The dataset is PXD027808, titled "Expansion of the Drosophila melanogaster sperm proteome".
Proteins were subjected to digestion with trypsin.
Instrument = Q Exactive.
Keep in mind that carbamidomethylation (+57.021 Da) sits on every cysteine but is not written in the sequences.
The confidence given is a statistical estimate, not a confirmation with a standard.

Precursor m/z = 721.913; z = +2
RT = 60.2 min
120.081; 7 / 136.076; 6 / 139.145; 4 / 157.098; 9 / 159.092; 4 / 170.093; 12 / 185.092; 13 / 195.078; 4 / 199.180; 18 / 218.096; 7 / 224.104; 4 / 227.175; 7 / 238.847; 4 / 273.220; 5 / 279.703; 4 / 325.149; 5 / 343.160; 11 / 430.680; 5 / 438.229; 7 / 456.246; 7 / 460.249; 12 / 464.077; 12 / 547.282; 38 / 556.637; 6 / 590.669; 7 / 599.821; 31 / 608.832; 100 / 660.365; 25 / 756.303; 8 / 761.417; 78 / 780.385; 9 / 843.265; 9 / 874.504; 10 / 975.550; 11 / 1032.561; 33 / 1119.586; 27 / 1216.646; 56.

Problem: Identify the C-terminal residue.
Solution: Residue: arginine (R).

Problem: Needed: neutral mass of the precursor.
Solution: Take the m/z, subtract 1.00728, multiply what remains by 2, and you get 1441.811 Da.

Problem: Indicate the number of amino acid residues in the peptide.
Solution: It has 14 residues.

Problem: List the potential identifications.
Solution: ILPSGTLTISPTSR
Confidence: 0.99

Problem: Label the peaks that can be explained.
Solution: y12++ at 608.83, y7 at 761.42, y12 at 1216.65, y5 at 547.28, y10 at 1032.56, y12-H2O++ at 599.82, y11 at 1119.59, y6 at 660.37, a2 at 199.18, int PS at 185.09, y4 at 460.25, int PSGT at 343.16, y9 at 975.55, y8 at 874.50, int PS-CO at 157.10, b2 at 227.18, int PSGTL at 456.25

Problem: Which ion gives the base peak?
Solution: The signal at m/z 608.832 is annotated y12++: the last 12 residues (PSGTLTISPTSR), charge 2+.

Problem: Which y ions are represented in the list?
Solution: y4, y5, y6, y7, y8, y9, y10, y11 and y12.